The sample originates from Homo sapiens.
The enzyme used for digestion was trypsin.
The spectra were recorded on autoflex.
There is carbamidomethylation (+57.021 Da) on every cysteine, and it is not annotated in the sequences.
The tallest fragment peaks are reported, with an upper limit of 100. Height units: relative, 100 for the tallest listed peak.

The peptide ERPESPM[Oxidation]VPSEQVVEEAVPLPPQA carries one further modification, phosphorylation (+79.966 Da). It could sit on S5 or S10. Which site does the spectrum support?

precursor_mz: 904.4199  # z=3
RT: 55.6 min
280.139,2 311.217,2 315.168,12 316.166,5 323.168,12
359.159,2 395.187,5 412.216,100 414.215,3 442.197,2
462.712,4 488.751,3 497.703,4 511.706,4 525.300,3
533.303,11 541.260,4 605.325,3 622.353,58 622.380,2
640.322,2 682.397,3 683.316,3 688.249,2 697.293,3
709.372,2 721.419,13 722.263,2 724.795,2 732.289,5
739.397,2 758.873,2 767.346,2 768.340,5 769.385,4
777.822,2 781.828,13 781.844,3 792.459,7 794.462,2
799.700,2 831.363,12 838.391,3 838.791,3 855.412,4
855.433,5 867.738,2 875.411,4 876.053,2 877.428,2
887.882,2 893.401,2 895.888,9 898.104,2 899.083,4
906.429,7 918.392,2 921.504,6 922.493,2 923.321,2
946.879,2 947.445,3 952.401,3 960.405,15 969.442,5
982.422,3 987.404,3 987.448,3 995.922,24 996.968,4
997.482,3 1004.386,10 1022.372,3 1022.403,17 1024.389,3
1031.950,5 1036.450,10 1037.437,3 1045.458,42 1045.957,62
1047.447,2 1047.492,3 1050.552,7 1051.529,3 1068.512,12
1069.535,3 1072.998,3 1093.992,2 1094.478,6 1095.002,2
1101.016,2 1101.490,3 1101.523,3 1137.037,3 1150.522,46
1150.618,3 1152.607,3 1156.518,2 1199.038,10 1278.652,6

b8++ at 511.706, b7+ at 923.321 and b8+ at 1022.403 can be matched with the modification on S5, but not with it on S10. The site is S5, and the peptide is written ERPES[Phospho]PM[Oxidation]VPSEQVVEEAVPLPPQA.

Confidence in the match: 0.99
Peak identities: 315.17 -> y3+, 323.17 -> int. PPQ, 395.19 -> y4-NH3+, 412.22 -> y4+, 462.71 -> b8-H3PO4++, 511.71 -> b8++, 525.30 -> y5+, 533.30 -> int. PLPPQ, 541.26 -> int. PSEQV, 605.33 -> y6-NH3+, 622.35 -> y6+, 683.32 -> b12-H3PO4++, 721.42 -> y7+, 732.29 -> b12++, 781.83 -> b13++, 792.46 -> y8+, 831.36 -> b14++, 895.89 -> b15++, 921.50 -> y9+, 923.32 -> b7+, 960.41 -> b16++, 987.40 -> b17-NH3++, 995.92 -> b17++, 1004.39 -> b8-H2O+, 1022.40 -> b8+, 1036.45 -> b18-H2O++, 1045.46 -> b18++, 1045.96 -> b18++ 13C, 1050.55 -> y10+, 1093.99 -> b19++, 1101.52 -> b20-H3PO4++, 1150.52 -> b20++, 1199.04 -> b21++